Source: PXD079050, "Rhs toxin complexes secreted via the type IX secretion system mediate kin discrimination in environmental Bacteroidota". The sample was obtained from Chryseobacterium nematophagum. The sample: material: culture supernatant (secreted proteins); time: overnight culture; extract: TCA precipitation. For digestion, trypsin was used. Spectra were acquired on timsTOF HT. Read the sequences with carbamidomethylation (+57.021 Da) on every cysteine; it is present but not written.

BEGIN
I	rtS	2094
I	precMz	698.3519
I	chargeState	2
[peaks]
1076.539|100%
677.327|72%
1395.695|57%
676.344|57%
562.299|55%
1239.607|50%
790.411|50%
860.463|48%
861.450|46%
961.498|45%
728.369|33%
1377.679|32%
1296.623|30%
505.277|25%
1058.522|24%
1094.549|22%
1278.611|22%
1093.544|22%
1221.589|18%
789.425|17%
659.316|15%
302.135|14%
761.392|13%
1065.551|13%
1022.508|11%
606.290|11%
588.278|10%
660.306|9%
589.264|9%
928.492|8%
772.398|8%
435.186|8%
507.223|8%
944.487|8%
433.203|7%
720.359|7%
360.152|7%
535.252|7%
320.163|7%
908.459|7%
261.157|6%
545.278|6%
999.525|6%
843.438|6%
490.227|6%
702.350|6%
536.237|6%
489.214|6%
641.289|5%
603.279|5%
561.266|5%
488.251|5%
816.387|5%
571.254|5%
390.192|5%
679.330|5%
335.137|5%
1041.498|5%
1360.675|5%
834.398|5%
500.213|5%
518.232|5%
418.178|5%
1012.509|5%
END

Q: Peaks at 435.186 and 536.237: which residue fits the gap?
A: The interval measures 101.051 and matches threonine (T), residue mass 101.048.

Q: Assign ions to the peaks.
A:
y2 +NK	261.157
y4 +PF	505.277
y5 +G	562.299
y6 +N	676.344
y7 +I	789.425
y8 +A	860.463
y10 +N(deam)T	1076.539
y11 +Y	1239.607
y12 +G	1296.623
b3 +VGY	320.163
b4 +N(deam)	435.186
b5 +T	536.237
b7 +AI	720.359
b8 +N	834.398
y4-NH3	488.251
y5-NH3	545.278
y6-NH3	659.316
y7-NH3	772.398
y8-NH3	843.438
y9-NH3	944.487
y10-H2O	1058.522
y11-H2O	1221.589
y12-H2O	1278.611
b5-H2O	518.232
b6-H2O	589.264
b7-H2O	702.350
b8-H2O	816.387
precursor	1395.695

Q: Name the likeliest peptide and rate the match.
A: VGYN(deam)TAINGPFNK
Confidence: fairly high
Alternatives: VGYNTAIN(deam)GPFNK [very low]
Same sequence; the site is what is uncertain.

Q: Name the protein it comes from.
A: DUF1573 domain-containing protein (D1631_06725, A0A3M7TDI0), residues 85 to 97 (shared; other genes: 1).

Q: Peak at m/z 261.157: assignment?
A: The signal at m/z 261.157 corresponds to y2, namely the last 2 residues (NK), charge 1+.

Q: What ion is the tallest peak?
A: At m/z 1076.539 the ion is y10, which denotes the last 10 residues (NTAINGPFNK), charge 1+.

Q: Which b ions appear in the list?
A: b3, b4, b5, b7 and b8.